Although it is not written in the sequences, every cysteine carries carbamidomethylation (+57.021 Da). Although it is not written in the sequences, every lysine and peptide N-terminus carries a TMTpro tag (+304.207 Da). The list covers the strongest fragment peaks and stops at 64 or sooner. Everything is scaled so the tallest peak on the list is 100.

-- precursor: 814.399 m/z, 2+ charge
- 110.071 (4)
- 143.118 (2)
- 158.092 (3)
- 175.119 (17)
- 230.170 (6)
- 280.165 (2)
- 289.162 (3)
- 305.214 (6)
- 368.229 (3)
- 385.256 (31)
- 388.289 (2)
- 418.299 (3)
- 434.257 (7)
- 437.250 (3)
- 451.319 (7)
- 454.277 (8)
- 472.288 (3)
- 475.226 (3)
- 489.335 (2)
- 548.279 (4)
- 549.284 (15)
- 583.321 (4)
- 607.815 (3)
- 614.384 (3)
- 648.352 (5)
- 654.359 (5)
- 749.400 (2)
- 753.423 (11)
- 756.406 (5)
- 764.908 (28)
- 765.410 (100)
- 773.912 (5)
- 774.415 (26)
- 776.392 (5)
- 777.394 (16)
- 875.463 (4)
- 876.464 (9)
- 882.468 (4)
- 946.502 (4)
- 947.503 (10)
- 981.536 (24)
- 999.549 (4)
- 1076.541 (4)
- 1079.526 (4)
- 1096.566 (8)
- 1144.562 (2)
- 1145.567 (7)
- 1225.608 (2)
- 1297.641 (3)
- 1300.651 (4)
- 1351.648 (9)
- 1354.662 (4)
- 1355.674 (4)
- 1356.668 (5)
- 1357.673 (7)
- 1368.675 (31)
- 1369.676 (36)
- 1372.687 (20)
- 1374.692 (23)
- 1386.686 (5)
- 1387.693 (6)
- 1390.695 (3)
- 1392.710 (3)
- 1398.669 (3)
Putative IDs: {"EDVEVAES(+79.97)PLR": "99%"}
Modified residues: phosphorylation on S8; Monoisotopic mass: 1626.7827 Da; Explained intensity: 49%; Cleavages seen: 9 of 10; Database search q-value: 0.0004; Protein: Nuclear pore complex protein Nup88 (NUP88, Q99567); Organism: Homo sapiens; Order not fixed by the main ion series: P9-L10
Marked peaks:
175.12 y1
385.26 y3
434.26 b1
549.28 b2
648.35 b3
777.39 b4
876.46 b5
947.50 b6
1076.54 b7
158.09 y1-17
368.23 y3-17
454.28 y4-98
583.32 y5-98
654.36 y6-98
753.42 y7-98
882.47 y8-98
981.54 y9-98
1096.57 y10-98
1145.57 b8-98
749.40 a4
765.41 parent-98(2+)
305.21 tag ion

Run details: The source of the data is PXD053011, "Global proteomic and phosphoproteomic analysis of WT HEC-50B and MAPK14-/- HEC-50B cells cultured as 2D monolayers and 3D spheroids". Species: Homo sapiens. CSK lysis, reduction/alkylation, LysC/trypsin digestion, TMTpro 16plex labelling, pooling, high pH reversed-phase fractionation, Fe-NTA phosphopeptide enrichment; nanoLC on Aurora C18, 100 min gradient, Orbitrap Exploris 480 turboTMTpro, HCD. Sample conditions: strain: HEC-50B; material: cells; time: 12 days culture; extract: phosphopeptides (Fe-NTA enrichment); mixed conditions: wild type and MAPK14 knockout, 2D monolayer and 3D spheroid; fraction: 2. Digest: trypsin. Instrument: Orbitrap Exploris 480, HCD.